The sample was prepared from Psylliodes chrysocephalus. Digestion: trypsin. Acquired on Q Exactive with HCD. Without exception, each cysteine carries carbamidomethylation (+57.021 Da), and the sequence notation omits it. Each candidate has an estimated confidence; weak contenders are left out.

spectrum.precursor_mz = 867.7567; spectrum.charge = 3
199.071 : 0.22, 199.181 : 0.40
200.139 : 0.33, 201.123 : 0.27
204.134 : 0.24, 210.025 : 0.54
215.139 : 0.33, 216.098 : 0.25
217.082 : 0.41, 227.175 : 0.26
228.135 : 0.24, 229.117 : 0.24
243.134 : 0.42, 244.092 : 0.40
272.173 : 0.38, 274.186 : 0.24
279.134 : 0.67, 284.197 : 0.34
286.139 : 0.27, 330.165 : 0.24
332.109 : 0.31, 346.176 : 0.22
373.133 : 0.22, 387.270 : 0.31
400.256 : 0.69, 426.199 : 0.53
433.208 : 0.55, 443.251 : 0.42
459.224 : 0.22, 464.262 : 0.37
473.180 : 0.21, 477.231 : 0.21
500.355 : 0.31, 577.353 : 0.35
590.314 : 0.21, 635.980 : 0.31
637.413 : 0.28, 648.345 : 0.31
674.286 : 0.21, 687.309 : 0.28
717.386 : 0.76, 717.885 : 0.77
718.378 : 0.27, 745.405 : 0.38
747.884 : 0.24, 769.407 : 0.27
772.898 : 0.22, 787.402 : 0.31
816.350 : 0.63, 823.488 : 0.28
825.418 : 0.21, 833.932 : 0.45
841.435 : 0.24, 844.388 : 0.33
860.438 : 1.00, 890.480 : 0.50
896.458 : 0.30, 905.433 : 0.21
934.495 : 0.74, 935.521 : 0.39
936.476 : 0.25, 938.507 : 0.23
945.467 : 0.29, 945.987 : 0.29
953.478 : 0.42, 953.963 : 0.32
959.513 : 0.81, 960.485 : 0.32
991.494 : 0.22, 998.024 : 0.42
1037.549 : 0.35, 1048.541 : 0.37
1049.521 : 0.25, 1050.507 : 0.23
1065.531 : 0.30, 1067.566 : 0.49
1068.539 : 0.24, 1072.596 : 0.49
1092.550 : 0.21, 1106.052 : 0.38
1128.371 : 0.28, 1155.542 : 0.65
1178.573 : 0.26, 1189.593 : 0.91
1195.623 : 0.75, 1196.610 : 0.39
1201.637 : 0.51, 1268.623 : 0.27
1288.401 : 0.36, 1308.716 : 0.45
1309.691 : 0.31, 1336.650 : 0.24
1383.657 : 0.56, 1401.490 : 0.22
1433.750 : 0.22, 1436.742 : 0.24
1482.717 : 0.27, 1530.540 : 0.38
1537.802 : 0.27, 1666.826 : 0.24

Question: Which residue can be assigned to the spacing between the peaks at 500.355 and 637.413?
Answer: Difference 137.058, in line with histidine (H) (residue mass 137.059).

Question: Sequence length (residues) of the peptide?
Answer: The peptide has 22 residues.

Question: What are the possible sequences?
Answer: SSSEDTSQIETQIQEDWHLLVR
Conf.: firm
Could also be: none

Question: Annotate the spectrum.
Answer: b3-H2O+ at 244.092 | y2+ at 274.186 | internal-SED at 332.109 | b4-H2O+ at 373.133 | y3+ at 387.270 | y4+ at 500.355 | y5+ at 637.413 | y12++ at 769.407 | y6+ at 823.488 | y13-NH3++ at 825.418 | y13++ at 833.932 | y14++ at 890.480 | y7+ at 938.507 | y15-NH3++ at 945.987 | y16++ at 998.024 | y17++ at 1048.541 | y8+ at 1067.566 | y18++ at 1106.052 | b20-H2O++ at 1155.542 | y9-NH3+ at 1178.573 | y9+ at 1195.623 | y10+ at 1308.716 | y11+ at 1436.742 | y12+ at 1537.802 | y13+ at 1666.826

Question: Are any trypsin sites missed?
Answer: Zero missed sites.

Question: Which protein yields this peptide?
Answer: Ryanodine receptor (PSYICH_LOCUS13587, A0A9P0D3I1), residues 3505 to 3526.

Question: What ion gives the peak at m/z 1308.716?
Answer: m/z: 1308.716 | Ion: y10+ | Description: the last 10 residues (IQEDWHLLVR), charge 1+